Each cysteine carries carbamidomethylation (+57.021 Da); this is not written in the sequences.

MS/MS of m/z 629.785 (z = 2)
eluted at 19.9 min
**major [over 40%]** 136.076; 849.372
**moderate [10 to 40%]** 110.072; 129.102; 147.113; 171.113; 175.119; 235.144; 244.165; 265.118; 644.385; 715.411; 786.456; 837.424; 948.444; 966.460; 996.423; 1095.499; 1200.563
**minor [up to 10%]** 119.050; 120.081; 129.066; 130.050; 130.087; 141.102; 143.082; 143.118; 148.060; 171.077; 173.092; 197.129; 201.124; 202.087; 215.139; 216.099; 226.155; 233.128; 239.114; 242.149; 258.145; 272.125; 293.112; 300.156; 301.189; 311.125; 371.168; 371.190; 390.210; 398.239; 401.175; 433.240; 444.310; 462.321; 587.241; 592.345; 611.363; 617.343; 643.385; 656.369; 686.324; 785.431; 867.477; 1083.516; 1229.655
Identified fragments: 136.076 Imm-Y, 175.119 y1, 265.118 a2, 293.112 b2, 390.210 y3, 617.343 y5, 837.424 y7, 948.444 y8-H2O, 966.460 y8, 1095.499 y9
Candidates, best first:
- YEEGYNITNR | 0.90
PTMs: none; Chemical formula: C54H79N15O20; Monoisotopic mass: 1257.5626 Da; Explained intensity: 31%; Bonds covered: 6 of 9; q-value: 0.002; Observed mass: 1257.555 Da; Residues whose order the peaks leave open: G4-Y5, N6-I7, T8-N9

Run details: Source organism: Apis mellifera. Proteins were subjected to digestion with trypsin. The experiment used Q Exactive as its mass spectrometer.